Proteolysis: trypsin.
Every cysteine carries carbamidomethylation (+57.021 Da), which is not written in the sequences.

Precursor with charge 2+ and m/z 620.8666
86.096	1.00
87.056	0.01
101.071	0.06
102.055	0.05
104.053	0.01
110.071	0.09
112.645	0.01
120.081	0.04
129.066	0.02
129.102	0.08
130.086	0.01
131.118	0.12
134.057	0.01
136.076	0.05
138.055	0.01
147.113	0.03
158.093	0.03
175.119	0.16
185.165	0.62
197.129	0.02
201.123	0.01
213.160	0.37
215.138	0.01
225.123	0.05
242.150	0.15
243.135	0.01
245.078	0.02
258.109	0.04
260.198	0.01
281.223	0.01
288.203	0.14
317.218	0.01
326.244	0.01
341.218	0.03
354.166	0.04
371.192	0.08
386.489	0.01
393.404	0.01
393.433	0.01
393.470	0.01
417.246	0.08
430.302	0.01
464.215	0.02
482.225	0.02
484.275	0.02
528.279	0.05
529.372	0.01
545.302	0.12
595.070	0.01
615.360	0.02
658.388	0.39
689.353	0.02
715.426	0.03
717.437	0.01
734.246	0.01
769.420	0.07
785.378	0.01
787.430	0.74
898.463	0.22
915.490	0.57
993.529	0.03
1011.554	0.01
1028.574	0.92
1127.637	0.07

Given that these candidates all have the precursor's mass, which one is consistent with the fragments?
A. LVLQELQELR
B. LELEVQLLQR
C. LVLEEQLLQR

A - LVLQELQELR.

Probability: 0.99
Fragment assignments:
175.119  y(1)
288.203  y(2)
417.246  y(3)
545.302  y(4)
658.388  y(5)
787.430  y(6)
915.490  y(7)
1028.574  y(8)
1127.637  y(9)
213.160  b(2)
326.244  b(3)
158.093  y(1)-NH3
528.279  y(4)-NH3
769.420  y(6)-H2O
898.463  y(7)-NH3
1011.554  y(8)-NH3
185.165  a(2)
215.138  internal EL-CO
225.123  internal EL-H2O
242.150  internal LQ
243.135  internal EL
258.109  internal QE
341.218  internal VLQ
371.192  internal LQE
484.275  internal LQEL
86.096  imm. L/I
101.071  imm. Q
102.055  imm. E